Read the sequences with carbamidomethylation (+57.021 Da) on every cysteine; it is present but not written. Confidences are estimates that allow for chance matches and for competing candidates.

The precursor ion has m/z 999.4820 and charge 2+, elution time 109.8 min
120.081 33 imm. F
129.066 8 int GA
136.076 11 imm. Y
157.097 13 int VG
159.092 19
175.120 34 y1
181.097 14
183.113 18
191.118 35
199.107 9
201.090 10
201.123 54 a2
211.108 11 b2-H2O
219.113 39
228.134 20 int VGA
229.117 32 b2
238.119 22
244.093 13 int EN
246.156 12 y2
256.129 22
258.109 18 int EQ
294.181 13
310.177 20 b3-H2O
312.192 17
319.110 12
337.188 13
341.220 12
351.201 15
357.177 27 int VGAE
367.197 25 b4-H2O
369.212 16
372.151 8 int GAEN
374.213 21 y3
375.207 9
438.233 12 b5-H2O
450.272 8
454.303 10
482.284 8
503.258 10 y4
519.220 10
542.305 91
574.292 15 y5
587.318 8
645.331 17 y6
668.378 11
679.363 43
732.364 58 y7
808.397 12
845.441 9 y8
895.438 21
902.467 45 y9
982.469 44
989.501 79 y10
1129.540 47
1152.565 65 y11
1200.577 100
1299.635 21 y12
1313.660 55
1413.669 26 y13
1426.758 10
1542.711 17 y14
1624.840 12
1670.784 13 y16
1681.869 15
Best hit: EVVGAENFYSGISAAEQAR - confident, 99%
Molecular formula: C86H132N24O31; Mass error: +0.2 ppm; Explained intensity: 48%; Bonds covered: 16 of 18; Source protein: NADH-quinone oxidoreductase (nuoG, B4EZC5); Location: 333-351; Precursor neutral mass: 1996.949 Da; Residues whose order the peaks leave open: E1-V2, G4-A5

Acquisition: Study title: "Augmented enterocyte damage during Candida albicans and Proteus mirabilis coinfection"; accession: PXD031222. Organisms in this study: Candida albicans and Proteus mirabilis HI4320. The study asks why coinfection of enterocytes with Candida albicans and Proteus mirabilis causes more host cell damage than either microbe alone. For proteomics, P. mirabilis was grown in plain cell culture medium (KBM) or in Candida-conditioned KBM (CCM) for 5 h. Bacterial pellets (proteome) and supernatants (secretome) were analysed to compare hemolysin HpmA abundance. Sample details: strain: HI4320; medium: KBM cell culture medium; treatment: none (unconditioned medium); time: 5 h. Digest: trypsin. Spectra were acquired on Q Exactive HF.